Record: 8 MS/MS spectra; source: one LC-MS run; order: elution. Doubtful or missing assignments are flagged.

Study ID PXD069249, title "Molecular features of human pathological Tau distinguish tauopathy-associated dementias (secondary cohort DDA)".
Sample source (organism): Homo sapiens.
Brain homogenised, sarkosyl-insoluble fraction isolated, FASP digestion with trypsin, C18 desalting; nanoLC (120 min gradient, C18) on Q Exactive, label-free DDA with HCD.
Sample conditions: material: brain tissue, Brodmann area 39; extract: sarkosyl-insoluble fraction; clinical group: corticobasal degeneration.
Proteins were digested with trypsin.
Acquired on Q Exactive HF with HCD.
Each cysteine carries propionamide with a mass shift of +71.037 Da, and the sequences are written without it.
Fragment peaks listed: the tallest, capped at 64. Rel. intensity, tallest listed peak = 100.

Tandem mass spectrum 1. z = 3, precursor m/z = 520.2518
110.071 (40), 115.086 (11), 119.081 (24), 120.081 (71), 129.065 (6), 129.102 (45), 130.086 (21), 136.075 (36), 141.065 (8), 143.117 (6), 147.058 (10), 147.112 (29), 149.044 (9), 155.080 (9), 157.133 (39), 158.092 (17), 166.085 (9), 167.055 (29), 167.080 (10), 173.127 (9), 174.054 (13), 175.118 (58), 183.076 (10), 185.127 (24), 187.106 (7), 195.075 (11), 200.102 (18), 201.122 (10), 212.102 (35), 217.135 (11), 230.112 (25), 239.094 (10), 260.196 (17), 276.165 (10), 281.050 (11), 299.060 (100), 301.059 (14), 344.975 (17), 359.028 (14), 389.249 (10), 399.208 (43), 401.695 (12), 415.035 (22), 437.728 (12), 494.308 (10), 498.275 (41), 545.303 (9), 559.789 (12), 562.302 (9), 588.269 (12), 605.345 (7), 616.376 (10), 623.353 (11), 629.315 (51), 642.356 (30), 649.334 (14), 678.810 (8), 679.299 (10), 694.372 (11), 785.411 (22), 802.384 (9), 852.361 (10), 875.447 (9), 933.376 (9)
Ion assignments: no ion series assigned
What it could be: unidentified

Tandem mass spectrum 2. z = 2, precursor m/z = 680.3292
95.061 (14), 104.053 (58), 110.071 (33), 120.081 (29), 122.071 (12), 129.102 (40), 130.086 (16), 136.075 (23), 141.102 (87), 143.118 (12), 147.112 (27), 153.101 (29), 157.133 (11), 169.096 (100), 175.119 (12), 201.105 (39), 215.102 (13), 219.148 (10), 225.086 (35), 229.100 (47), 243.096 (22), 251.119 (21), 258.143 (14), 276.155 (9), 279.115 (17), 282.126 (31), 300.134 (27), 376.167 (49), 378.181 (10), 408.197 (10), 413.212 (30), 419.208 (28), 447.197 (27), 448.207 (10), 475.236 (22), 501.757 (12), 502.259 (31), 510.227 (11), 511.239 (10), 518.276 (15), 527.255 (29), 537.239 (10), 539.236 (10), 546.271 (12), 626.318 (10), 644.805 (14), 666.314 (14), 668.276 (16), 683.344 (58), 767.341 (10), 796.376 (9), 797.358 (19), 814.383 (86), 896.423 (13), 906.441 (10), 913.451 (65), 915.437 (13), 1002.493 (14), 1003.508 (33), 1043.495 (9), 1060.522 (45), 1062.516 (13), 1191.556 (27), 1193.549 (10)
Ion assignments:
147.112 → y1
276.155 → y2
413.212 → y3
527.255 → y4
626.318 → y5
683.344 → y6
814.383 → y7
913.451 → y8
1060.522 → y9
1191.556 → y10
644.805 → y11 2+
169.096 → b2
300.134 → b3
447.197 → b4
546.271 → b5
129.102 → y1-H2O
130.086 → y1-NH3
258.143 → y2-H2O
510.227 → y4-NH3
666.314 → y6-NH3
796.376 → y7-H2O
797.358 → y7-NH3
896.423 → y8-NH3
1043.495 → y9-NH3
282.126 → b3-H2O
141.102 → a2
419.208 → a4
518.276 → a5
201.105 → PM-CO internal
229.100 → PM internal
251.119 → MF-CO internal
279.115 → MF internal
376.167 → PMF internal
378.181 → MFV internal
408.197 → GVNH internal
475.236 → PMFV internal
104.053 → immonium M
110.071 → immonium H
120.081 → immonium F
What it could be:
1. APMFVMGVNHEK (0.99)
Specificity: one end was not made by the enzyme

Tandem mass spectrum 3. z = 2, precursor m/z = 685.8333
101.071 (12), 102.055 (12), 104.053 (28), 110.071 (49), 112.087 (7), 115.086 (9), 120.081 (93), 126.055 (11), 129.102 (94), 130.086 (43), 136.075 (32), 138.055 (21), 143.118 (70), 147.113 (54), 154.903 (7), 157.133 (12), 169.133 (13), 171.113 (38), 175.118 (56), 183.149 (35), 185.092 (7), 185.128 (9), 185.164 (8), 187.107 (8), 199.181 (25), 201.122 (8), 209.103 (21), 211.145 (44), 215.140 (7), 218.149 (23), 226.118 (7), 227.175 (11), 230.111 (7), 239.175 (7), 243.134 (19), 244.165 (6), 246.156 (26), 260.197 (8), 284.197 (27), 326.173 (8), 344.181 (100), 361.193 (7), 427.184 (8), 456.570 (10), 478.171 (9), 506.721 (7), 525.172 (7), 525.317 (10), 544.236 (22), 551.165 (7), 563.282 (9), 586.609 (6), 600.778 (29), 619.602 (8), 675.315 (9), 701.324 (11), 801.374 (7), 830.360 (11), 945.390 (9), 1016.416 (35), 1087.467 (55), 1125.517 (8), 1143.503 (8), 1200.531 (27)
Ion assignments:
147.113 → y1
218.149 → y2
830.360 → y8
945.390 → y9
1016.416 → y10
1087.467 → y11
544.236 → y11 2+
1200.531 → y12
600.778 → y12 2+
171.113 → b2
284.197 → b3
129.102 → y1-H2O
130.086 → y1-NH3
201.122 → y2-NH3
143.118 → a2
104.053 → immonium M
What it could be:
1. GILAADESVGSMAK with a sodium ion in place of a proton (+21.982 Da) (unlocalised) (0.90)

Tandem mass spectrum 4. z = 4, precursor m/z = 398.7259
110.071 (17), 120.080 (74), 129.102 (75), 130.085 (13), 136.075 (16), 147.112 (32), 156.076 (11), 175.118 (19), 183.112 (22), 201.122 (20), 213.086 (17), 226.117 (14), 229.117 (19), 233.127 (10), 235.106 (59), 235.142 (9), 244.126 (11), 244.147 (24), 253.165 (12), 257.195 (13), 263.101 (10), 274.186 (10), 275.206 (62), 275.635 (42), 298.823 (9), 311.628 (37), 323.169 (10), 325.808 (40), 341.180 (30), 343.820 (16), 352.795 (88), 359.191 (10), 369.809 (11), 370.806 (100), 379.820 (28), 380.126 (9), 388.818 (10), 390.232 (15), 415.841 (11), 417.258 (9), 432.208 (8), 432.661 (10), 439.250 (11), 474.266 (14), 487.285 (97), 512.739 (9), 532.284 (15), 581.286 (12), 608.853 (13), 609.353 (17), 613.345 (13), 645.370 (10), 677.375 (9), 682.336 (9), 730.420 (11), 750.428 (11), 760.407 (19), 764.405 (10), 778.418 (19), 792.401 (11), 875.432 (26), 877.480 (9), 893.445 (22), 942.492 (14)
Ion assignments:
147.112 → y1
275.206 → y2
390.232 → y3
487.285 → y4
244.147 → y4 2+
474.266 → y8 2+
608.853 → y10 2+
229.117 → b2
645.370 → b5
129.102 → y1-H2O
130.085 → y1-NH3
257.195 → y2-H2O
201.122 → a2
341.180 → PN[Deamidated]K internal
417.258 → FLR internal
532.284 → DFLR internal
120.080 → immonium F
136.075 → immonium Y
609.353 → y10 2+ iso1
What it could be:
1. LDFLRPYTVPN[Deamidated]KK (0.99)

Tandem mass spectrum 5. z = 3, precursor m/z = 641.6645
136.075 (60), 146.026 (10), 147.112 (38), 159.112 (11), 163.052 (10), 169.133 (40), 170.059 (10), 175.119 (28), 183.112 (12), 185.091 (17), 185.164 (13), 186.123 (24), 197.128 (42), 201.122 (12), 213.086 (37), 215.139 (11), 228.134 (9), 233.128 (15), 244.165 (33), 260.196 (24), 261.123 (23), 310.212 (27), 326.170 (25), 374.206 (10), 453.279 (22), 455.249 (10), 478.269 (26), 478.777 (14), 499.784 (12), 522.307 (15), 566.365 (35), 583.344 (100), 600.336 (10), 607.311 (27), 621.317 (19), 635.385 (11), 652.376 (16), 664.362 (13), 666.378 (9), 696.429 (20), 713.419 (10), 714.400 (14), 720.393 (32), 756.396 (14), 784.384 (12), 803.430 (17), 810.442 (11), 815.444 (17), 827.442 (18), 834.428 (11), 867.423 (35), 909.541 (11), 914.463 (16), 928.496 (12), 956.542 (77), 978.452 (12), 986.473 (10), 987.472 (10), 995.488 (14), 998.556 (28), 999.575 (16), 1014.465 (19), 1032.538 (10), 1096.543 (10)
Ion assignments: no ion series assigned
What it could be: none found

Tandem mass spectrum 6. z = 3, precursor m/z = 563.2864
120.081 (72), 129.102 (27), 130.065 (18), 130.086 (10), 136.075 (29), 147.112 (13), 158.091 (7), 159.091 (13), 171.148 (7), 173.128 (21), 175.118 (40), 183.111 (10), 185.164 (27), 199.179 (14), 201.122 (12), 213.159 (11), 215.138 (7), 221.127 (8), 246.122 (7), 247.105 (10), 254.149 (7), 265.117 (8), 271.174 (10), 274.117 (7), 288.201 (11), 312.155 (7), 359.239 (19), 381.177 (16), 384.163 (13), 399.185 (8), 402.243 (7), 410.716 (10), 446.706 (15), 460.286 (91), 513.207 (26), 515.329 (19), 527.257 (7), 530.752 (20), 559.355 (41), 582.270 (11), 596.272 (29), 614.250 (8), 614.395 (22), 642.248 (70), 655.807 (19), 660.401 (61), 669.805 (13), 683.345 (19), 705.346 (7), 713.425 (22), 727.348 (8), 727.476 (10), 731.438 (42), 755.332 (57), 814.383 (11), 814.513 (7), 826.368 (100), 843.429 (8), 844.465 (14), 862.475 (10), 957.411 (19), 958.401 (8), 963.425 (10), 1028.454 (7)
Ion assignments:
175.118 → y1
288.201 → y2
359.239 → y3
460.286 → y4
559.355 → y5
660.401 → y6
731.438 → y7
862.475 → y8
265.117 → b2
158.091 → y1-NH3
271.174 → y2-NH3
713.425 → y7-H2O
844.465 → y8-H2O
247.105 → b2-H2O
173.128 → TV-CO internal
183.111 → TV-H2O internal
201.122 → TV internal
136.075 → immonium Y
What it could be:
1. YTPEEIAMATVTALR and a sodium ion in place of a proton (+21.982 Da), position not fixed by the fragments (0.90)

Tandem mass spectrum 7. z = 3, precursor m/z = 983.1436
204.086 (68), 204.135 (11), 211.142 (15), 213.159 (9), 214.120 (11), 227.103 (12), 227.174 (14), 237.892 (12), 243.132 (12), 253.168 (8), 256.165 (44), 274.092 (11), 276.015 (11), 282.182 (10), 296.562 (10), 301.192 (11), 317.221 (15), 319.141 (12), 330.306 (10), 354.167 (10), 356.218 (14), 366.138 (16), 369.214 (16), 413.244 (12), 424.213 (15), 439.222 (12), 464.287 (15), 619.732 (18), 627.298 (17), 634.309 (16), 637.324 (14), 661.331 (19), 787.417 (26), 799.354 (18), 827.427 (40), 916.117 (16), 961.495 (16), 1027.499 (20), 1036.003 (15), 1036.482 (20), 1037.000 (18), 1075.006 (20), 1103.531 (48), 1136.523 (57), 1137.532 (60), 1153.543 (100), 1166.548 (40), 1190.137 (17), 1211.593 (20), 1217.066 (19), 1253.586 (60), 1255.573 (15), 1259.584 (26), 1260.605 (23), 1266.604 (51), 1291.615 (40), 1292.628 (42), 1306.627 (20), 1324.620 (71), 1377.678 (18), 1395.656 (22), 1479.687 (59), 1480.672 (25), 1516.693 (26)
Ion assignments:
204.135 → y2
317.221 → y3
464.287 → y4
787.417 → y6
1036.003 → y17 2+
1166.548 → y20 2+
1259.584 → y22 2+
1027.499 → y17-NH3 2+
282.182 → b3-H2O
What it could be:
1. SLVESVSSSPNKESNEEEQVWHFLGK at M+1 (0.70)

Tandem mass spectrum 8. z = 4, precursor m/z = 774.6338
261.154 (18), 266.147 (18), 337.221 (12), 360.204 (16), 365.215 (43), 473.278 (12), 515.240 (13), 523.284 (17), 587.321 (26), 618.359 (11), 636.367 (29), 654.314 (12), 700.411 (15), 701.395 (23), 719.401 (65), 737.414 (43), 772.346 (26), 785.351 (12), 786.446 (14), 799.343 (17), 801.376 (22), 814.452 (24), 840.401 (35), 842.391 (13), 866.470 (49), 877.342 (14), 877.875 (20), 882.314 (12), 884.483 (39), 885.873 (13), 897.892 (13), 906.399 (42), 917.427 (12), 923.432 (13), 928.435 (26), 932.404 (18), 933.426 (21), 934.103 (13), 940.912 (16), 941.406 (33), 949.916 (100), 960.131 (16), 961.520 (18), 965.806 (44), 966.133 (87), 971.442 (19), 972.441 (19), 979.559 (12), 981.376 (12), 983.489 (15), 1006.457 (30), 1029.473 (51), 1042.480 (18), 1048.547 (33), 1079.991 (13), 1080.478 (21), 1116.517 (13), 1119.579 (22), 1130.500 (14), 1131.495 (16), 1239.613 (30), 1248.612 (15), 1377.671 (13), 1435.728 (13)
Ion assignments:
261.154 → y2
786.446 → y7
785.351 → y14 2+
906.399 → y17 2+
949.916 → y18 2+
1006.457 → y19 2+
1079.991 → y20 2+
897.892 → y17-NH3 2+
940.912 → y18-H2O 2+
941.406 → y18-NH3 2+
What it could be:
1. TVPPAVTGITFLSGGQSEEEASINLNAINK and a calcium ion in place of two protons (+37.947 Da), position not fixed by the fragments (0.40)